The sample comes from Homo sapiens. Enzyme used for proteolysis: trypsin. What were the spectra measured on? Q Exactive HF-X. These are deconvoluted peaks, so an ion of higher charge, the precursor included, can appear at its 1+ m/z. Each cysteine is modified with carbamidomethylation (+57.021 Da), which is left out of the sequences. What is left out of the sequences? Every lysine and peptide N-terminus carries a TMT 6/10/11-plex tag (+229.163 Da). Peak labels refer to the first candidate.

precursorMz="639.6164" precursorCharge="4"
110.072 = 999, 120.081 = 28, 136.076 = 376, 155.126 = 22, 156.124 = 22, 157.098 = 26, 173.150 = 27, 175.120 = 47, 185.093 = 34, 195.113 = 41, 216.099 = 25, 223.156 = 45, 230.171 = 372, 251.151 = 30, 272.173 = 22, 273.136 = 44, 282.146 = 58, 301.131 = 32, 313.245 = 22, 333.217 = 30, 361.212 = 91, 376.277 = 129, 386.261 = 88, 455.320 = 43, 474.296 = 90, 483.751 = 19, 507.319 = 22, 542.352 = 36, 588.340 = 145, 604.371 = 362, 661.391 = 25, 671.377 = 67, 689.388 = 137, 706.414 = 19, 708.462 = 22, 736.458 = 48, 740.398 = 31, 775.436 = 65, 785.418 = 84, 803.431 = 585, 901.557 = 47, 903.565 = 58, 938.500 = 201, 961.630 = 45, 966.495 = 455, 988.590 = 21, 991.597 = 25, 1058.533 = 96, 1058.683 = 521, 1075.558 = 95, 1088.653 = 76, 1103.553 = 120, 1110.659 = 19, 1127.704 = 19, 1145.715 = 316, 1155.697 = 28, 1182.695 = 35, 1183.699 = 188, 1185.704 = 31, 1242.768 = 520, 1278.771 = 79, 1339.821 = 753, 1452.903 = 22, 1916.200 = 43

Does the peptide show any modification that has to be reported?
None to report.

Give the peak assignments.
110.07 is imm H, 136.08 is imm Y, 157.10 is internal PS-CO, 185.09 is internal PS, 195.11 is internal PP, 216.10 is internal NT, 223.16 is internal HL-CO, 230.17 is tag ion, 251.15 is internal HL, 273.14 is internal YH-CO, 282.15 is internal PPS, 301.13 is internal YH, 333.22 is a1, 361.21 is b1, 376.28 is y1, 455.32 is internal PK, 474.30 is b2, 507.32 is y2, 542.35 is internal SPK, 588.34 is b3, 604.37 is y3, 661.39 is a4, 671.38 is b4-H2O, 689.39 is b4, 736.46 is internal PPSPK, 775.44 is a5, 785.42 is b5-H2O, 803.43 is b5, 938.50 is a6, 961.63 is y4, 966.50 is b6, 1058.68 is y5, 1075.56 is a7, 1103.55 is b7, 1127.70 is y6-H2O, 1145.72 is y6, 1242.77 is y7, 1339.82 is y8, 1452.90 is y9

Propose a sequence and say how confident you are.
1. MLNTNYHLPPSPKPMK | 0.99